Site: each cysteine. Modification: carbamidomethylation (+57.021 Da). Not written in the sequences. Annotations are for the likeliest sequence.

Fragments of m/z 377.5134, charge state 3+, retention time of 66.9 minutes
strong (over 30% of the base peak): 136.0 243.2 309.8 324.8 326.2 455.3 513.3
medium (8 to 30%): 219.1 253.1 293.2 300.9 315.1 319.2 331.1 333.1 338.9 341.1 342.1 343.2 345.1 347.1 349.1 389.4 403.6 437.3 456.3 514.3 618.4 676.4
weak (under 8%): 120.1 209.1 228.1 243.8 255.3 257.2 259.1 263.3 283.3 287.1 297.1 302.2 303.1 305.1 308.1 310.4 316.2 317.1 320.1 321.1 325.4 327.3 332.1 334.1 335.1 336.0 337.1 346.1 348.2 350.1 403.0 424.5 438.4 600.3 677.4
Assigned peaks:
255.3: y2
326.2: y3
455.3: y4
228.1: y4(2+)
618.4: y5
309.8: y5(2+)
253.1: b2
513.3: b4
257.2: b4(2+)
676.4: b5
403.6: b6(2+)
437.3: y4-H2O
219.1: y4-H2O(2+)
300.9: y5-H2O(2+)
120.1: F immonium
136.0: Y immonium
438.4: y4-H2O iso1
456.3: y4 iso1
514.3: b4 iso1
677.4: b5 iso1
First choice: DHLFYEAHV 99%
Mods: none
Calculated monoisotopic mass: 1129.5193 Da
Precursor mass error: -0.8 ppm
Explained intensity: 57%
Cleavages seen: 5 of 8
Measured neutral mass: 1129.518 Da
Order taken from the database: D1-H2, L3-F4, H8-V9

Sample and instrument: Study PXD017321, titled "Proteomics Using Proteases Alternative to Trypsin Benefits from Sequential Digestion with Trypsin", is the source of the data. The sample was sourced from Schizosaccharomyces pombe OY26. The fragmentation method was CID, and the measurements were made on LTQ Orbitrap Elite. Fragment m/z values are accurate only to about 0.5.